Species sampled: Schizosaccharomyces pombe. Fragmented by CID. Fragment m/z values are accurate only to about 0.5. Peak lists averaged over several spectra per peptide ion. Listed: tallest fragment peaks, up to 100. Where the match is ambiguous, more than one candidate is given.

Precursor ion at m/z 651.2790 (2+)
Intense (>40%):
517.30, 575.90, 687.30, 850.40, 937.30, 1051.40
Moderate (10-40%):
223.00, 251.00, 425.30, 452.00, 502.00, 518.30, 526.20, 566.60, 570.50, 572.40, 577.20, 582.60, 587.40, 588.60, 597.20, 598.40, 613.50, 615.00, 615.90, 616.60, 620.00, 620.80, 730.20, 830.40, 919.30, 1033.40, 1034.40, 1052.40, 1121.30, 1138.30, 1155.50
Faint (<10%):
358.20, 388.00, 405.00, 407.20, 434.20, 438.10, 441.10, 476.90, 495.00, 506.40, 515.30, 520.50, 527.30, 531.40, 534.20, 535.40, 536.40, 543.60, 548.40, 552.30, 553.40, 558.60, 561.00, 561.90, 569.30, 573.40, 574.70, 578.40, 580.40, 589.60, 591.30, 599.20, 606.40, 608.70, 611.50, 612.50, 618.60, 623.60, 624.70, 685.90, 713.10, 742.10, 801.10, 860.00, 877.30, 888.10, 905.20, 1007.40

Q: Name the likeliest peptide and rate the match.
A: YSNSYDFFMK
Confidence: very strong

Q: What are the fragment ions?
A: 425.30 -> y3, 572.40 -> y4, 687.30 -> y5, 850.40 -> y6, 937.30 -> y7, 1051.40 -> y8, 526.20 -> y8(2+), 1138.30 -> y9, 251.00 -> b2, 452.00 -> b4, 615.00 -> b5, 730.20 -> b6, 877.30 -> b7, 1155.50 -> b9, 407.20 -> y3-H2O, 919.30 -> y7-H2O, 1033.40 -> y8-H2O, 1034.40 -> y8-NH3, 517.30 -> y8-H2O(2+), 434.20 -> b4-H2O, 597.20 -> b5-H2O, 713.10 -> b6-NH3, 1007.40 -> b8-NH3, 223.00 -> a2, 573.40 -> y4+i, 1052.40 -> y8+i

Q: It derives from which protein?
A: Aspartate--tRNA ligase, cytoplasmic (dps1, O74407), residues 490 to 499.

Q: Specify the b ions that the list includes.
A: b2, b4, b5, b6, b7 and b9.

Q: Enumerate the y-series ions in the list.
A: y3, y4, y5, y6, y7, y8 and y9.

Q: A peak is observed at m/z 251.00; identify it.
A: The peak at m/z 251.00 is b2: the first 2 residues (YS), charge 1+.